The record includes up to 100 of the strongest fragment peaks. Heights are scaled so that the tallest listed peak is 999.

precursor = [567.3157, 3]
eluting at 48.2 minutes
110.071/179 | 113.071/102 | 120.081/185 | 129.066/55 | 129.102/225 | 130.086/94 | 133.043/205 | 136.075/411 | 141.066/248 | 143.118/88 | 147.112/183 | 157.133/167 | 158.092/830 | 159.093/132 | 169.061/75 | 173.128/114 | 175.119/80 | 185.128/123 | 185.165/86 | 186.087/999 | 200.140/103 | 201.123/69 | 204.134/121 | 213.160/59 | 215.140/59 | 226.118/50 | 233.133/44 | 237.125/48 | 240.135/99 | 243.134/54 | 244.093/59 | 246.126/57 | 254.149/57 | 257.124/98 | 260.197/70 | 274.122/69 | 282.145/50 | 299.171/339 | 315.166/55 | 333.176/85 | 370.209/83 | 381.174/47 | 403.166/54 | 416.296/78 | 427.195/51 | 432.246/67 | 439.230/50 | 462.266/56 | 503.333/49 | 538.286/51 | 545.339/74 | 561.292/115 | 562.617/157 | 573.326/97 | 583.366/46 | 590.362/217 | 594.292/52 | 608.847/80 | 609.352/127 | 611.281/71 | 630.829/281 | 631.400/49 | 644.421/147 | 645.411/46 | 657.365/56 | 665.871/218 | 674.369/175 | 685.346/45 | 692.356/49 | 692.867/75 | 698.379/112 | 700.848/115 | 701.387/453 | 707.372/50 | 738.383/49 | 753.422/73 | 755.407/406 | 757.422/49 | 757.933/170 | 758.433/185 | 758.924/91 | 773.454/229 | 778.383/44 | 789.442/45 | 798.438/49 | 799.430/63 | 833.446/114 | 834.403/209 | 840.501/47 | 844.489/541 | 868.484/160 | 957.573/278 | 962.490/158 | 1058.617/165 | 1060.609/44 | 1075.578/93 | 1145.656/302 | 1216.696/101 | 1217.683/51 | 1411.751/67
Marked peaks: y1 (147.112) | y2 (260.197) | y3 (416.296) | y4 (545.339) | y6 (773.454) | y7 (844.489) | y8 (957.573) | y9 (1058.617) | y10 (1145.656) | y10++ (573.326) | y11 (1216.696) | y11++ (608.847) | y12++ (665.871) | y13++ (701.387) | y14++ (757.933) | b2 (186.087) | b3 (299.171) | b4 (370.209) | y1-H2O (129.102) | y1-NH3 (130.086) | y3-NH3++ (200.140) | y12-NH3++ (657.365) | y13-NH3++ (692.867) | b2-NH3 (169.061) | b3-NH3 (282.145) | a2 (158.092) | internal-AI-CO (157.133) | internal-AI (185.128) | internal-TL (215.140) | internal-ANA (257.124) | y14++ M+1 (758.433)
Potential peptides:
  NAIANASTLAEVERLK (99%)
Calculated monoisotopic mass: 1698.9264 Da | Intensity explained: 49% | Cleavages seen: 13 of 15 | Precursor neutral mass: 1698.925 Da

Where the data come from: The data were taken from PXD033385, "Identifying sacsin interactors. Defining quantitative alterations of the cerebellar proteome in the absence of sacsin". Species in the dataset: Homo sapiens and Mus musculus. Sample conditions: strain: C57BL/6; material: cerebellum; genotype: Sacs knockout; extract: whole tissue lysate (8 M urea); method: Orbitrap Exploris 480. Digestion was done with trypsin. Precursor fragmentation: HCD.